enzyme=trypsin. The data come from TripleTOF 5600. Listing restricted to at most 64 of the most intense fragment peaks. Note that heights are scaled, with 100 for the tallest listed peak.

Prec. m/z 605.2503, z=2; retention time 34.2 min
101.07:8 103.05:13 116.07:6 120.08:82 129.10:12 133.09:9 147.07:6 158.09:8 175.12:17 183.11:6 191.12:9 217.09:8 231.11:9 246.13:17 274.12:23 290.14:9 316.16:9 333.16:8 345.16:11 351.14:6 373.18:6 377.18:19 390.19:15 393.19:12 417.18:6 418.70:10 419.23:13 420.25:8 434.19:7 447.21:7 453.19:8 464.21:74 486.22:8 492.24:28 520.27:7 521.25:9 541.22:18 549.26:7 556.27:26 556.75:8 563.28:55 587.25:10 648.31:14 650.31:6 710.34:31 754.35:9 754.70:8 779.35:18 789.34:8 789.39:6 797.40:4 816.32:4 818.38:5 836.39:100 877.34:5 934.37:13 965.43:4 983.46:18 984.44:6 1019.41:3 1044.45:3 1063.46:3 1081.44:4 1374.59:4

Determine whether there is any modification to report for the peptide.
Yes. Present: phosphorylation on S5.

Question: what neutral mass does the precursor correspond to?
Using (m/z − 1.00728) × 2, the mass is 1208.486 Da.

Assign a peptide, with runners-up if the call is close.
GAFGS[+79.9663]FVSSDR
Chance of being right: 99%

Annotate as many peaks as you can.
Imm-F 120.08 | y1-NH3 158.09 | y1 175.12 | y2 290.14 | b4 333.16 | y3 377.18 | y7-H3PO4++ 390.19 | y8-H3PO4++ 418.70 | y4 464.21 | y9-H3PO4++ 492.24 | y9++ 541.22 | p-H3PO4++ 556.27 | y5 563.28 | b7-H3PO4 648.31 | y6 710.34 | y7-H3PO4 779.35 | y8-H3PO4 836.39 | y7 877.34 | y8 934.37 | y9-H3PO4 983.46 | y9 1081.44

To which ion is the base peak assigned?
For m/z 836.39, the assignment is y8-H3PO4: the last 8 residues (GSFVSSDR), charge 1+ after loss of phosphoric acid.

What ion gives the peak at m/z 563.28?
The m/z 563.28 peak is y5, meaning the last 5 residues (VSSDR), charge 1+.

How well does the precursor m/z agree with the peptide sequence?
The mass error is -0.2 ppm, as the calculated m/z is 605.2504.